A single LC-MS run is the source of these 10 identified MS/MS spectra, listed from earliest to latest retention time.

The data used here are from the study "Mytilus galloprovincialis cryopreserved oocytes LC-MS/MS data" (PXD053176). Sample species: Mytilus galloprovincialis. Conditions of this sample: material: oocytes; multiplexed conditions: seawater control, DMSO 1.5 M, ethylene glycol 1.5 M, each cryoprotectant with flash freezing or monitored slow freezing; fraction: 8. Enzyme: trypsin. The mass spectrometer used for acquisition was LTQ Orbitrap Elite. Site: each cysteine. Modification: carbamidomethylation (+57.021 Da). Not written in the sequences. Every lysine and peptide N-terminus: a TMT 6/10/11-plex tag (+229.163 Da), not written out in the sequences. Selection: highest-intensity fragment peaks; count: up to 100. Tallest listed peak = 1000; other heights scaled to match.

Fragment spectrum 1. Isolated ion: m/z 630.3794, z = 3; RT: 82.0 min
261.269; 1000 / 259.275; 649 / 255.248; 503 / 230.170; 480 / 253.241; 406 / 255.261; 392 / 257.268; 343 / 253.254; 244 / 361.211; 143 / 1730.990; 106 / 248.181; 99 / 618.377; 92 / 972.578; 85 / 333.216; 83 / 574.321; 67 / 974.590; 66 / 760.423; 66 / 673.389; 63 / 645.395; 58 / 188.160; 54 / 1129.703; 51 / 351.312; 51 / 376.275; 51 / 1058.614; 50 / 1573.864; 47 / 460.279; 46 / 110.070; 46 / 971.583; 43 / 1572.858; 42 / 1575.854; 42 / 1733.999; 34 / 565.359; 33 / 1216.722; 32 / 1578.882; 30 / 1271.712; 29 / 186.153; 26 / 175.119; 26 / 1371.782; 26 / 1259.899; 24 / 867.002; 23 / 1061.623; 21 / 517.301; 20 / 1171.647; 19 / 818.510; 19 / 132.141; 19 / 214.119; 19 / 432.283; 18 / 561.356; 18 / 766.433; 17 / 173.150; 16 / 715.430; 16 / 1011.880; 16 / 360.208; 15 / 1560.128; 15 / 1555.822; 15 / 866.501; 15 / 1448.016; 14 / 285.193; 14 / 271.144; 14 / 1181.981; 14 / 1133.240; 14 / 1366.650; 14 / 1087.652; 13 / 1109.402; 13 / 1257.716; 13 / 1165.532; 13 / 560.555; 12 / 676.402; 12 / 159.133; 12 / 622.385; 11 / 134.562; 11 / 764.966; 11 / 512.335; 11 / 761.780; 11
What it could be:
  MVGGVSPGKGGQK (0.90)
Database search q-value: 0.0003
From protein: Succinate--CoA ligase [ADP/GDP-forming] subunit alpha, mitochondrial (MGAL_10B010943, A0A8B6FPV0)
Taxon: Mytilus galloprovincialis
Stretches of unproven order: P7-K9, G11-Q12
Identified fragments: y1 (376.275); y3 (561.356); y4 (618.377); y7 (1129.703); y7(2+) (565.359); y11(2+) (715.430); y12(2+) (764.966); b1 (361.211); b2 (460.279); b3 (517.301); b4 (574.321); b5 (673.389); b6 (760.423); a1 (333.216); a2 (432.283); a5 (645.395); tag ion (230.170)

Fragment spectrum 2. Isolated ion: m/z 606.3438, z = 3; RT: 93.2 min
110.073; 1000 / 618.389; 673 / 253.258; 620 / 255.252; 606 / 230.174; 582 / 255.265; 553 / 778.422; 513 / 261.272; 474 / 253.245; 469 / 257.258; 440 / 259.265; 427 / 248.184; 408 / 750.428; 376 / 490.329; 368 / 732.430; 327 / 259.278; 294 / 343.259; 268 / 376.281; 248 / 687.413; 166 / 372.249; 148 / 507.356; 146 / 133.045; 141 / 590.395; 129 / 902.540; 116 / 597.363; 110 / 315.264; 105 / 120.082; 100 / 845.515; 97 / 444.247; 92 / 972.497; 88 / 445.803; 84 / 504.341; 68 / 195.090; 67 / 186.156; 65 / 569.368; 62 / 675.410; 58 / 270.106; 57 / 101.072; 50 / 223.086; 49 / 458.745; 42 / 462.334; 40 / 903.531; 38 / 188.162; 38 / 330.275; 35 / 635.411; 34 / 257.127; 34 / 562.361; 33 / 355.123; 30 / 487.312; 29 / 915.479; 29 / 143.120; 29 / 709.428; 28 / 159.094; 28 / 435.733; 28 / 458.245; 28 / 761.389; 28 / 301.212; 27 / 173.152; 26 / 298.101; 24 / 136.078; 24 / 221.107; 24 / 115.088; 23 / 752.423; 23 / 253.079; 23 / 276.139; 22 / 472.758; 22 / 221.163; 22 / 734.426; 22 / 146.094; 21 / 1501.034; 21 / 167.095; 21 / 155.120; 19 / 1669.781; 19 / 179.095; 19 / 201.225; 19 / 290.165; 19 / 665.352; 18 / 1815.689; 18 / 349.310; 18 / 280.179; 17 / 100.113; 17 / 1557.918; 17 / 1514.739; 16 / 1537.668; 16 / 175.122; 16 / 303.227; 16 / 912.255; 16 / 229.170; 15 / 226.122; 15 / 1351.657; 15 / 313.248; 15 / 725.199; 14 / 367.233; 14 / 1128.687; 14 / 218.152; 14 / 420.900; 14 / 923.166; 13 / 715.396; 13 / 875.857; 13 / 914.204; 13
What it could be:
  LFQCHGLGGNQK (0.90)
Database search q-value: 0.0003
From protein: Polypeptide N-acetylgalactosaminyltransferase (MGAL_10B040723, A0A8B6DIB2)
Taxon: Mytilus galloprovincialis
Stretches of unproven order: G9-N10
Identified fragments: y1 (376.281); y2 (504.341); y4 (675.410); y5 (732.430); y6 (845.515); y7 (902.540); b1 (343.259); b2 (490.329); b3 (618.389); b4 (778.422); b5 (915.479); b5(2+) (458.245); b6 (972.497); y2-NH3 (487.312); y5-NH3 (715.396); b4-NH3 (761.389); a1 (315.264); a2 (462.334); a3 (590.395); a4 (750.428); internal CHG (355.123); immonium Q (101.072); immonium H (110.073); immonium F (120.082); immonium C(cam) (133.045); tag ion (230.174)

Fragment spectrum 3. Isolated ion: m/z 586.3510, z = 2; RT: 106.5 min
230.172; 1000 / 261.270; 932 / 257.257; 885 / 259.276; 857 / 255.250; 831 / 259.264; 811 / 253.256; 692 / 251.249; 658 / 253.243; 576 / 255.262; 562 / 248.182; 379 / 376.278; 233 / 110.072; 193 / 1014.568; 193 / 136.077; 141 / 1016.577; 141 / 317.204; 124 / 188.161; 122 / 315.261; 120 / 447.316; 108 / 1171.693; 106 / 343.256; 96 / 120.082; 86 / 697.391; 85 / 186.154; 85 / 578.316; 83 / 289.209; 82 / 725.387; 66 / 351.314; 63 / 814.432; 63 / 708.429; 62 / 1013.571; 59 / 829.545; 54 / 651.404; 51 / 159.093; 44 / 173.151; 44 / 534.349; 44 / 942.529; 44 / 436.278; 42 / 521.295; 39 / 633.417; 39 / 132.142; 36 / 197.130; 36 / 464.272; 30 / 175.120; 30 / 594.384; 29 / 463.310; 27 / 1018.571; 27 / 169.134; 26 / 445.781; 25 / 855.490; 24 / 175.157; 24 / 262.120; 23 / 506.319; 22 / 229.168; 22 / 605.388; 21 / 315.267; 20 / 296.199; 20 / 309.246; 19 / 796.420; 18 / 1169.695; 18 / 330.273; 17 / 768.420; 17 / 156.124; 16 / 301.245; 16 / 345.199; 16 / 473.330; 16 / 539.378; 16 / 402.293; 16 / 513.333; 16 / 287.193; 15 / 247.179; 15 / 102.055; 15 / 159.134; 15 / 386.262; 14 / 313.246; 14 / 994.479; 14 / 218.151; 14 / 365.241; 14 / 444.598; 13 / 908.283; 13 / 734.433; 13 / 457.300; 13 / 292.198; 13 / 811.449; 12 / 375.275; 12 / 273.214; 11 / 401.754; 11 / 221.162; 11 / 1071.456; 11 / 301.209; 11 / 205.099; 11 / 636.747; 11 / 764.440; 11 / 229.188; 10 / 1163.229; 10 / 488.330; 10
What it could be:
  SFGGFAK (0.90)
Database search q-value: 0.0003
From protein: Heme-binding protein 2 (MGAL_10B019554, A0A8B6H6H0)
Taxon: Mytilus galloprovincialis
Stretches of unproven order: none
Identified fragments: y1 (376.278); y2 (447.316); y3 (594.384); y4 (651.404); y5 (708.429); y6 (855.490); b1 (317.204); b2 (464.272); b3 (521.295); b4 (578.316); b5 (725.387); b6 (796.420); a1 (289.209); a2 (436.278); a5 (697.391); prec (1171.693); immonium F (120.082); tag ion (230.172)

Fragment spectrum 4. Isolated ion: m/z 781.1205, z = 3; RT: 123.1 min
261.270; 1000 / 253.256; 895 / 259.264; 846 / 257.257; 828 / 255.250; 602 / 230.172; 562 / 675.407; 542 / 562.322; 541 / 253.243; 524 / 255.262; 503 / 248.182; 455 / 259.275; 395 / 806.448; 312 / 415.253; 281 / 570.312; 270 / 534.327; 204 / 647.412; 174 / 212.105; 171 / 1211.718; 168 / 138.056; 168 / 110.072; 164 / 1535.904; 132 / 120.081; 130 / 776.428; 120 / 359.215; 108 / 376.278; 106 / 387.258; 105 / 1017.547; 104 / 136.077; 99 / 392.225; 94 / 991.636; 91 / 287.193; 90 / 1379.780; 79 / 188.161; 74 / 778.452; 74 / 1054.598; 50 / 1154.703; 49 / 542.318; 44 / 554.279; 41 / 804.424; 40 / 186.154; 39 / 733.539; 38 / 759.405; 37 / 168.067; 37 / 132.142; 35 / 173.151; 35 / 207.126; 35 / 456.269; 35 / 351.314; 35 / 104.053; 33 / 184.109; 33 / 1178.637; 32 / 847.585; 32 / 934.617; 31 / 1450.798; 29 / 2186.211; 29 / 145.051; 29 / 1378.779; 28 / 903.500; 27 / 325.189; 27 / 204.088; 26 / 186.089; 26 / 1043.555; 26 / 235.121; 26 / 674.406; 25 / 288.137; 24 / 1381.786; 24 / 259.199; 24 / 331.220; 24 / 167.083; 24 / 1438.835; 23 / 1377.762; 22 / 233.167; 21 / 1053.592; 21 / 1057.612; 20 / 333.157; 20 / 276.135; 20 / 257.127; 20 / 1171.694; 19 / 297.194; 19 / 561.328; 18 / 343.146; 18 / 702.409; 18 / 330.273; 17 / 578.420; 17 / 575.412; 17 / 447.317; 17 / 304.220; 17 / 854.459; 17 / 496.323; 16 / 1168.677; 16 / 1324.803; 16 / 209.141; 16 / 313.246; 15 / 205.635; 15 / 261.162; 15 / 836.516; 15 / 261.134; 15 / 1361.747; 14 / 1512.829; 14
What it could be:
  GQFLMPNIGYGSNKK (0.99)
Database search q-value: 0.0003
From protein: 60S ribosomal protein L32 (MGAL_10B075356, A0A8B6HBC0)
Taxon: Mytilus galloprovincialis
Stretches of unproven order: none
Identified fragments: y1 (376.278); y2 (733.539); y3 (847.585); y4 (934.617); y5 (991.636); y5(2+) (496.323); y6 (1154.703); y7 (1211.718); y8 (1324.803); y10 (1535.904); b1 (287.193); b2 (415.253); b3 (562.322); b4 (675.407); b5 (806.448); b6 (903.500); b7 (1017.547); a1 (259.199); a2 (387.258); a3 (534.327); a4 (647.412); a5 (778.452); internal PNI (325.189); internal MPN (343.146); immonium M (104.053); immonium F (120.081); immonium Y (136.077); tag ion (230.172)

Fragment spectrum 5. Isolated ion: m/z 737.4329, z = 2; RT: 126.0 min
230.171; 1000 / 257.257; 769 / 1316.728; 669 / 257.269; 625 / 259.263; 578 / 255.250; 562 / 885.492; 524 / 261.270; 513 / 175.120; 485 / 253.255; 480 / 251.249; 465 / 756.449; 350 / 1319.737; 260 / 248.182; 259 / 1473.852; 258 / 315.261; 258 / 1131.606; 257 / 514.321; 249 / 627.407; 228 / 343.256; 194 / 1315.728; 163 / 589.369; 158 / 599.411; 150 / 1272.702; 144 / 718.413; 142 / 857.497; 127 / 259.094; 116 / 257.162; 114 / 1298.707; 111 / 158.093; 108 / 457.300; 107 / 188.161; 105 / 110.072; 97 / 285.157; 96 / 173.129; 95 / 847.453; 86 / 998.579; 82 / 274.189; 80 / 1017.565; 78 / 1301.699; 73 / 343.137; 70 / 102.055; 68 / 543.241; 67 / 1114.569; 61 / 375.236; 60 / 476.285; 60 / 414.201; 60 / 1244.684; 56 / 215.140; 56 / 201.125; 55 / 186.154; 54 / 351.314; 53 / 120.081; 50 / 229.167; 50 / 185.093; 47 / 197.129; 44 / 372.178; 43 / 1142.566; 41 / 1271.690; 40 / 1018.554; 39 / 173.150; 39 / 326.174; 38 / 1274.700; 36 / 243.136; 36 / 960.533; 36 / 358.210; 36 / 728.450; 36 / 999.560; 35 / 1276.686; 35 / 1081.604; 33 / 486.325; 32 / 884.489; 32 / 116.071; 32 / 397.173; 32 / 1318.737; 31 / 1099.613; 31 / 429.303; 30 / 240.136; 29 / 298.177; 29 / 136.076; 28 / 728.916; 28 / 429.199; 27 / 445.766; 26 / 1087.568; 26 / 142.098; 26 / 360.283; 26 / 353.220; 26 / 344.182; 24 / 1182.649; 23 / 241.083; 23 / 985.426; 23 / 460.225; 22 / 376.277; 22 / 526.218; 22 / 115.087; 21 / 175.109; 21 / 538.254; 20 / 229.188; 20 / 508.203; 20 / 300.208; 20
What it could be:
  LNGIEEITTVR (0.99)
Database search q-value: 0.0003
From protein: Uncharacterized protein (MGAL_10B092382B, A0A8B6HP92)
Taxon: Mytilus galloprovincialis
Stretches of unproven order: none
Identified fragments: y1 (175.120); y2 (274.189); y3 (375.236); y4 (476.285); y5 (589.369); y6 (718.413); y7 (847.453); y8 (960.533); y9 (1017.565); y10 (1131.606); b1 (343.256); b2 (457.300); b3 (514.321); b4 (627.407); b5 (756.449); b6 (885.492); b7 (998.579); y1-NH3 (158.093); y2-NH3 (257.162); y3-NH3 (358.210); y9-H2O (999.560); y10-NH3 (1114.569); b8-H2O (1081.604); a1 (315.261); a2 (429.303); a3 (486.325); a4 (599.411); a5 (728.450); a6 (857.497); prec-NH3(2+) (728.916); prec (1473.852); internal NGI (285.157); internal EIT-H2O (326.174); internal EIT (344.182); internal IEE (372.178); internal NGIE (414.201); internal GIEE (429.199); immonium E (102.055); tag ion (230.171)

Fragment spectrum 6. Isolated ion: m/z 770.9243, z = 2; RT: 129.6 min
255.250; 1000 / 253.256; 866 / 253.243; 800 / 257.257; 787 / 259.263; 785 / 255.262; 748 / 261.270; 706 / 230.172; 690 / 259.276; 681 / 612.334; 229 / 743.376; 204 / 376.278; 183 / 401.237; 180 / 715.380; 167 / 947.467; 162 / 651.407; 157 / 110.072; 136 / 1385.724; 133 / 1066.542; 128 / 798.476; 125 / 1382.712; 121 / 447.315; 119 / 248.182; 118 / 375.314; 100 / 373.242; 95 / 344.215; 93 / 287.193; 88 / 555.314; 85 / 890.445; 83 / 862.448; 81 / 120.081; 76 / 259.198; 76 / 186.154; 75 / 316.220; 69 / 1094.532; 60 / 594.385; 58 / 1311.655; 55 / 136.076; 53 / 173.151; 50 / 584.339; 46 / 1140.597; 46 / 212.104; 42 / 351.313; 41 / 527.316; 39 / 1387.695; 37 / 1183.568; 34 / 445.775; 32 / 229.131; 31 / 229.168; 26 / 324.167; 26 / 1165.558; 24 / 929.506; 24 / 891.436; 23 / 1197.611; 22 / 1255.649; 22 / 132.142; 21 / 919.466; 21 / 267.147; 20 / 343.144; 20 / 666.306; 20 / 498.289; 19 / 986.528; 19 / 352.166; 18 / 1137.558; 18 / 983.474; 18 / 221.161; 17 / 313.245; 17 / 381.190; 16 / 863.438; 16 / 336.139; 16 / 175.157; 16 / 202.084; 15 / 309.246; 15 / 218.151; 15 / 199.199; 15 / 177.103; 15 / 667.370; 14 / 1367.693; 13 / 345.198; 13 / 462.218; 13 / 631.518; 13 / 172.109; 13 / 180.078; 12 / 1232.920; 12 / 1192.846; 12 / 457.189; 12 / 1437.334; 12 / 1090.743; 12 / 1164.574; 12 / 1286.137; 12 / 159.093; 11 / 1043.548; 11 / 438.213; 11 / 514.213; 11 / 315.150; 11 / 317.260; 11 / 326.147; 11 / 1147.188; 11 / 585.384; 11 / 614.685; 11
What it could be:
  GGGPGGMFGFAK (0.99)
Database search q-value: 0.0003
From protein: AFG3 family protein (MGAL_10B040840, A0A8B6DJM9)
Taxon: Mytilus galloprovincialis
Stretches of unproven order: none
Identified fragments: y1 (376.278); y2 (447.315); y3 (594.385); y4 (651.407); y5 (798.476); b1 (287.193); b2 (344.215); b3 (401.237); b4 (498.289); b5 (555.314); b6 (612.334); b7 (743.376); b8 (890.445); b9 (947.467); b10 (1094.532); a1 (259.198); a2 (316.220); a3 (373.242); a5 (527.316); a6 (584.339); a7 (715.380); a8 (862.448); a9 (919.466); a10 (1066.542); immonium F (120.081); tag ion (230.172)

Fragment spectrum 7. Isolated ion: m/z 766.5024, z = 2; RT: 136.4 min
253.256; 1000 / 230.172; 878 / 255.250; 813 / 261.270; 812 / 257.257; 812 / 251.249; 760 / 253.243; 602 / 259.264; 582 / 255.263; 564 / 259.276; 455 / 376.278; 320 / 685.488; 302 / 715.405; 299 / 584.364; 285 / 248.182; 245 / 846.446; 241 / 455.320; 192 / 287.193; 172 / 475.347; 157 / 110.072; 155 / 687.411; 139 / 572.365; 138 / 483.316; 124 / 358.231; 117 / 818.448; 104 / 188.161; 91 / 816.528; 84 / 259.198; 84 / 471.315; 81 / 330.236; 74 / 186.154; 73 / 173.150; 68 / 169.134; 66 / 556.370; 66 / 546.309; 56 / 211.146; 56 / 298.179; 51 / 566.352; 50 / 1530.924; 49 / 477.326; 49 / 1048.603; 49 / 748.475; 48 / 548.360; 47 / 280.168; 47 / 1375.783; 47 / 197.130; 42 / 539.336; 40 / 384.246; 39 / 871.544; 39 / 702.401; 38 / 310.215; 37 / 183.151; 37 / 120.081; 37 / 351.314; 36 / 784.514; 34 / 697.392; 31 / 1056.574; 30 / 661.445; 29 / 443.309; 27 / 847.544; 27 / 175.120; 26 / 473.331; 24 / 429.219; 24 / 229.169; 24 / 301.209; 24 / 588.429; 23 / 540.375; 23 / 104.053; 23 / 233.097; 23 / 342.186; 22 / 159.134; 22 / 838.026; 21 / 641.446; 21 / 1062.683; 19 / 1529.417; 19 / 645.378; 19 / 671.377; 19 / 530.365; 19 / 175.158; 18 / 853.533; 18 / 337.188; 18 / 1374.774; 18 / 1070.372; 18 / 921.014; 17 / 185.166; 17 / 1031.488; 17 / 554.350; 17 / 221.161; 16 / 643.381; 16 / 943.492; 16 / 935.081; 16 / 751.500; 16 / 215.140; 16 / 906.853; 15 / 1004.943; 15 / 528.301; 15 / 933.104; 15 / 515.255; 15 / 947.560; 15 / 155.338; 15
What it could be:
  QLTIVSLATK (0.90)
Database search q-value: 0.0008
Stretches of unproven order: none
Identified fragments: y1 (376.278); y2 (477.326); y3 (548.360); y4 (661.445); y5 (748.475); y6 (847.544); b1 (358.231); b2 (471.315); b3 (572.365); b5 (784.514); b6 (871.544); b3-H2O (554.350); b6-H2O (853.533); a1 (330.236); a2 (443.309); tag ion (230.172)
Another precursor seems to contribute: GPVTMMPLVK, 2+, precursor 765.97. Ions: b2 (384.246); y2 (475.347); b3 (483.316); b4 (584.364); y3 (588.429); b5 (715.405); y5 (816.528); b6 (846.446); b7 (943.492); y6 (947.560); b8 (1056.574)

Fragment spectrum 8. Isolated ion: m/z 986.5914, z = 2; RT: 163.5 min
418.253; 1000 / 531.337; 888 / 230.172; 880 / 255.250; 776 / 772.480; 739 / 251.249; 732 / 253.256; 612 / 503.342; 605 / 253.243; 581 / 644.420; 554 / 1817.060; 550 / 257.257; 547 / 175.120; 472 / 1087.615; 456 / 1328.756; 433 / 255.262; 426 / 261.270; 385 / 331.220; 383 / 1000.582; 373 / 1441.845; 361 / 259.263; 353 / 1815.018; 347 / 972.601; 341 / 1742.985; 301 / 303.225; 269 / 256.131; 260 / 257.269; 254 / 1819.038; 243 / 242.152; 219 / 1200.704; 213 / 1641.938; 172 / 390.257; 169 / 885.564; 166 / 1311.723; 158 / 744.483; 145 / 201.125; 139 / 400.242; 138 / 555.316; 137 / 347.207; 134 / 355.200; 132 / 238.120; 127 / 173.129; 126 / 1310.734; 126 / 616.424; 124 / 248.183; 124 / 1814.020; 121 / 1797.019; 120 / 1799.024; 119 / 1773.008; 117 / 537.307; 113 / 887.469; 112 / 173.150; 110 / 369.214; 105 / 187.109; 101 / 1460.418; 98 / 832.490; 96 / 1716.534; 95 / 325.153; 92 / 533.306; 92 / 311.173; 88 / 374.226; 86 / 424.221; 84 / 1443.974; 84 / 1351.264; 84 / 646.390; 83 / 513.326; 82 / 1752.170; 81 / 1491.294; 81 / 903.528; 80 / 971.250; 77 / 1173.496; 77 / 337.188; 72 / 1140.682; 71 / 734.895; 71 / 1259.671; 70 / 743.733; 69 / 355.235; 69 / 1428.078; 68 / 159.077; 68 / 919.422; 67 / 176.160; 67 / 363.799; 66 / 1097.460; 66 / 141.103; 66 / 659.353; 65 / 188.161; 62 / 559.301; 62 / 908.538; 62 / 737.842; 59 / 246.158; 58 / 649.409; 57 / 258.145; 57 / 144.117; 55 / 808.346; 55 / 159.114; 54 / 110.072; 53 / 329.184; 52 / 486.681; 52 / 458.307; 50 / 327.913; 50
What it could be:
  TSIIQLSPASVLSVTAR (0.99)
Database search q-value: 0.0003
From protein: Obscurin-RhoGEF (MGAL_10B050380, A0A8B6D3Z8)
Taxon: Mytilus galloprovincialis
Stretches of unproven order: S10-V11, S13-V14
Identified fragments: y1 (175.120); y2 (246.158); y3 (347.207); y5 (533.306); y6 (646.390); y8 (832.490); y9 (903.528); y10 (1000.582); y11 (1087.615); y12 (1200.704); y13 (1328.756); y14 (1441.845); b1 (331.220); b2 (418.253); b3 (531.337); b4 (644.420); b5 (772.480); b6 (885.564); b7 (972.601); b9 (1140.682); y13-H2O (1310.734); y13-NH3 (1311.723); b2-H2O (400.242); b3-H2O (513.326); a1 (303.225); a2 (390.257); a3 (503.342); a4 (616.424); a5 (744.483); internal AS (159.077); internal SV-CO (159.114); internal SI-CO (173.129); internal SV (187.109); internal SI (201.125); internal SPA-H2O (238.120); internal IQ (242.152); internal SPA (256.131); internal ASV (258.145); internal QLS-H2O (311.173); internal QLS (329.184); internal PASV (355.200); internal IIQ (355.235); internal LSPA (369.214); internal PASVLS (555.316); tag ion (230.172)

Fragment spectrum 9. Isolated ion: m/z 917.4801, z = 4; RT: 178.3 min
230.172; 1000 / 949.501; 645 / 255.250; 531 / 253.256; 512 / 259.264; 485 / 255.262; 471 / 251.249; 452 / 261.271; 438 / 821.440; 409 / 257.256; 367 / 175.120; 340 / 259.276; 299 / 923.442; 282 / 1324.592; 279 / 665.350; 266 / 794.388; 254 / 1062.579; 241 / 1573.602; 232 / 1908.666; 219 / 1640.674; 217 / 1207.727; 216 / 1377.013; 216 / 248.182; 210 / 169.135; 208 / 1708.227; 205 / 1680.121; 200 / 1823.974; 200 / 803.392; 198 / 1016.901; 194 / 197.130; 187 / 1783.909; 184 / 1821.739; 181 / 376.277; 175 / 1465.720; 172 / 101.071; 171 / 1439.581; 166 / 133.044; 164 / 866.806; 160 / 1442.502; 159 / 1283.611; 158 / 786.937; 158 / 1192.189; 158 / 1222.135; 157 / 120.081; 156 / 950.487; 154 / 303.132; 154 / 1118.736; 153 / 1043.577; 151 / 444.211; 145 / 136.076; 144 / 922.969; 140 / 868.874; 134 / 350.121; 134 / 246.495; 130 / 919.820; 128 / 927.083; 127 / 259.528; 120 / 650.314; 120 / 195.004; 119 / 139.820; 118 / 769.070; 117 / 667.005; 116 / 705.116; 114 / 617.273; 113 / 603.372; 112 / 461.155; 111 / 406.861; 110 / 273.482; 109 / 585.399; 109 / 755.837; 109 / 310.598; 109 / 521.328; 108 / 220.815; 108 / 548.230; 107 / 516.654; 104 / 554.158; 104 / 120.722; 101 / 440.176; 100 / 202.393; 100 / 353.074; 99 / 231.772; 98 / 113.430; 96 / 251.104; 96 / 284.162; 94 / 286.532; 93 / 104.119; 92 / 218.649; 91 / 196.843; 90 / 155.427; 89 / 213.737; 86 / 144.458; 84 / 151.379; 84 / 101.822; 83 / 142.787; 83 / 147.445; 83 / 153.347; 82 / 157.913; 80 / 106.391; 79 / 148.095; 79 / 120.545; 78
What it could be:
  GYSQEECLQYKPVVYSNTIQSMMAIIR (0.90)
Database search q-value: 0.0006
From protein: Guanine nucleotide-binding protein G(i) subunit alpha (MGAL_10B063956, A0A8B6F3L5)
Taxon: Mytilus galloprovincialis
Stretches of unproven order: G1-Q4, C7-Q9, Y10-K11, P12-T18, S21-M22, M23-I26
Identified fragments: y1 (175.120); y5 (603.372); y7 (821.440); y8 (949.501); y9 (1062.579); b4 (665.350); b5 (794.388); b6 (923.442); b9 (1324.592); b11(2+) (922.969); immonium Q (101.071); immonium C(cam) (133.044); immonium Y (136.076); tag ion (230.172)

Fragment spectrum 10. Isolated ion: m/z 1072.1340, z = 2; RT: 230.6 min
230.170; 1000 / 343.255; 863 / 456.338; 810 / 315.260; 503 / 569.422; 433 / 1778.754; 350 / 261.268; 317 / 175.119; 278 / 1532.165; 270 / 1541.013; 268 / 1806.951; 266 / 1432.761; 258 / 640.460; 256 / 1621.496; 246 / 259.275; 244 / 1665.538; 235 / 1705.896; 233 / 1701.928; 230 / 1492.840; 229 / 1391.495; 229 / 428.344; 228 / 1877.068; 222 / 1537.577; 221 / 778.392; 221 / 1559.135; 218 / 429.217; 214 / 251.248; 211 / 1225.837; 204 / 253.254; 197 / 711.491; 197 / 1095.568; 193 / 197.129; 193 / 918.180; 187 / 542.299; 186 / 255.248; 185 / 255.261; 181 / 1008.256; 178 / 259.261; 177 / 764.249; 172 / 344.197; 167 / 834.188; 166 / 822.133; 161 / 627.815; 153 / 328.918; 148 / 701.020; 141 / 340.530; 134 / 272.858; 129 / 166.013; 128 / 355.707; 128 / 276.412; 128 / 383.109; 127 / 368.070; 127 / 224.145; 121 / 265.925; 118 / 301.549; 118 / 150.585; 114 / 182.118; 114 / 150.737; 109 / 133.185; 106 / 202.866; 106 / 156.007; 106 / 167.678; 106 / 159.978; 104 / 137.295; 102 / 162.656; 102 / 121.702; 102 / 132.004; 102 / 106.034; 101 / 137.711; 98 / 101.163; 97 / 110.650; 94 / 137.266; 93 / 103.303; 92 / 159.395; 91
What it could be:
  ILIAAPSMILLPVFMER (0.90)
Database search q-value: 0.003
From protein: Sidoreflexin (MGAL_10B027207, A0A8B6EL71)
Taxon: Mytilus galloprovincialis
Stretches of unproven order: P6-L11, P12-E16
Identified fragments: y1 (175.119); y6 (778.392); y12 (1432.761); b1 (343.255); b2 (456.338); b3 (569.422); b4 (640.460); b5 (711.491); a1 (315.260); a2 (428.344); internal PVF (344.197); internal PSMI (429.217); internal PSMIL (542.299); tag ion (230.170)